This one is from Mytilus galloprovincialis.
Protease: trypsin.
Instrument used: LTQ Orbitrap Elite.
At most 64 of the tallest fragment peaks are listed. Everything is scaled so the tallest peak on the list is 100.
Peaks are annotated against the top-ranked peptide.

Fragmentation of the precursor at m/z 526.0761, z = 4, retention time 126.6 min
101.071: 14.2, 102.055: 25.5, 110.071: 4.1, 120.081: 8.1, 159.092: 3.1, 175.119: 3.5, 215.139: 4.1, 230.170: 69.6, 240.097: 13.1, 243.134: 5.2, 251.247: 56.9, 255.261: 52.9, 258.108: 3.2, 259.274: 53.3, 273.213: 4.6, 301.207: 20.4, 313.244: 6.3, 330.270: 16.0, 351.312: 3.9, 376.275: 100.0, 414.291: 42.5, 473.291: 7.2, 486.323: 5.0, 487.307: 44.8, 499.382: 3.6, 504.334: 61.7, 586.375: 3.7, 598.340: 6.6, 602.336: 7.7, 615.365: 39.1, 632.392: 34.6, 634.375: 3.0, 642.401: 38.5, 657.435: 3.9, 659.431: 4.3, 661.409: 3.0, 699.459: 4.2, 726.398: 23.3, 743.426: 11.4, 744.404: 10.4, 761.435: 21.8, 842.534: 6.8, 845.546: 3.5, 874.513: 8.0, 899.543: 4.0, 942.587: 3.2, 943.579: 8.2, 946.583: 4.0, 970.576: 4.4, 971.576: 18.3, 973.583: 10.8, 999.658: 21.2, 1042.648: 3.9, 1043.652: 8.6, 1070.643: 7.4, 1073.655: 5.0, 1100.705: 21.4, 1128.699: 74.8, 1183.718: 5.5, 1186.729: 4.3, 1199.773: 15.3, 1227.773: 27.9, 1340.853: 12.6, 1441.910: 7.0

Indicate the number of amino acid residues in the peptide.
12 residues in total.

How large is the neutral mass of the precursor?
It comes to 2100.275 Da, via (m/z − 1.00728) × 4.

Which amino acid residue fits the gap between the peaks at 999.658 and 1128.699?
Gap: 129.041 | Match: glutamate (E) | Residue mass: 129.043

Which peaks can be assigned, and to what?
101.071: imm. Q, 102.055: imm. E, 215.139: int. LE-28, 230.170: intact tag, 240.097: int. EQ-18, 243.134: int. LE, 258.108: int. EQ, 273.213: a1, 301.207: b1, 376.275: y1, 414.291: b2, 473.291: int. DK[TMT6plex], 486.323: y2-18, 487.307: int. K[TMT6plex]E, 499.382: a3, 504.334: y2, 586.375: int. LDK[TMT6plex], 602.336: int. DK[TMT6plex]E, 615.365: y3-17, 632.392: y3, 642.401: b4, 699.459: int. LLDK[TMT6plex], 743.426: y4-18, 744.404: y4-17, 761.435: y4, 874.513: y5, 973.583: y6, 999.658: b5, 1100.705: a6, 1128.699: b6, 1199.773: a7, 1227.773: b7, 1340.853: b8

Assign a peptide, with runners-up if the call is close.
[TMT6plex]-ALLDK[TMT6plex]EVLEQQK[TMT6plex]
Match confidence: 99%

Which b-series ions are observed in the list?
b1, b2, b4, b5, b6, b7 and b8.

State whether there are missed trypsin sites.
1: after K5.